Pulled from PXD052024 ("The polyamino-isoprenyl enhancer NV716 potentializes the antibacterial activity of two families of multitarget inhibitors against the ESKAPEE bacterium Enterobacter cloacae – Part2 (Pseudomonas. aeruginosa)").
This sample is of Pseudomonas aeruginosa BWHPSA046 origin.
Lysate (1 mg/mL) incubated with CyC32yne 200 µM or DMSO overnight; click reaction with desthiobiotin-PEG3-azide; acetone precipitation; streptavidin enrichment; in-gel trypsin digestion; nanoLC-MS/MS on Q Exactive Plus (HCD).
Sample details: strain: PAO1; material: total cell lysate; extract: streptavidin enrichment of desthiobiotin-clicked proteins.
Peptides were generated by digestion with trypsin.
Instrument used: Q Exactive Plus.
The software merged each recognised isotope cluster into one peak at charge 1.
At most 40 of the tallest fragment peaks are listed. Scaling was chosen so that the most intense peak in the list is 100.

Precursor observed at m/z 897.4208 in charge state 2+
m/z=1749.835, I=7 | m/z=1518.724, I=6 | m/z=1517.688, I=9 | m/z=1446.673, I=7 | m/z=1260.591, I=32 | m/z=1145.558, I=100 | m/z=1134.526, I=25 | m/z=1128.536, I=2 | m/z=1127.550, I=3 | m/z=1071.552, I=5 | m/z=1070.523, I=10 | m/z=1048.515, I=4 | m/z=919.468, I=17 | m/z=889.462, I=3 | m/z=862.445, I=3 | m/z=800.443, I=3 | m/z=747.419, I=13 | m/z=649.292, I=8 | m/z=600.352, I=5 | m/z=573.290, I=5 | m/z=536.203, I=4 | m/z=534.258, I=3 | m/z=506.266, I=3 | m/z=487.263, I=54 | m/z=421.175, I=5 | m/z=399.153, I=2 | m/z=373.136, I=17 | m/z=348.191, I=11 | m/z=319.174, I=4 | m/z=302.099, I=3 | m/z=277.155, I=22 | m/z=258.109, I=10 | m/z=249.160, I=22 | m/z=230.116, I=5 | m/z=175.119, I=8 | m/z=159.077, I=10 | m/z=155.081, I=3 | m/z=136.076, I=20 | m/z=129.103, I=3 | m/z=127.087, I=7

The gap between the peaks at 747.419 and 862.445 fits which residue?
For a gap of 115.026, the match is aspartate (D), with residue mass 115.027.

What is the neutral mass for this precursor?
The m/z less the proton mass (1.00728), all multiplied by 2, is 1792.827 Da.

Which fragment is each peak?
[(175.119, "y1"), (319.174, "y3"), (487.263, "y5"), (600.352, "y6"), (747.419, "y7"), (862.445, "y8"), (919.468, "y9"), (1048.515, "y10"), (1145.558, "y11"), (573.290, "y11++"), (1260.591, "y12"), (1446.673, "y13"), (1517.688, "y14"), (277.155, "b2"), (348.191, "b3"), (534.258, "b4"), (649.292, "b5"), (1127.550, "y11-H2O"), (1128.536, "y11-NH3"), (249.160, "a2"), (506.266, "a4"), (159.077, "int AS"), (230.116, "int AE[Carbamidomethyl]-CO"), (258.109, "int AE[Carbamidomethyl]"), (302.099, "int E[Carbamidomethyl]D"), (373.136, "int AE[Carbamidomethyl]D"), (399.153, "int E[Carbamidomethyl]DP"), (421.175, "int YAE[Carbamidomethyl]"), (536.203, "int YAE[Carbamidomethyl]D"), (136.076, "immonium Y")]

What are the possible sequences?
{"LYAE[Carbamidomethyl]DPEGDFLPASGR": 0.90}

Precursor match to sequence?
The expected m/z is 897.4207, making the error +0.1 ppm.

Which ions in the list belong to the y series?
y1, y3, y5, y6, y7, y8, y9, y10, y11, y12, y13 and y14.

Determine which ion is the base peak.
The peak at m/z 1145.558 comes from y11, that is, the last 11 residues (PEGDFLPASGR), charge 1+.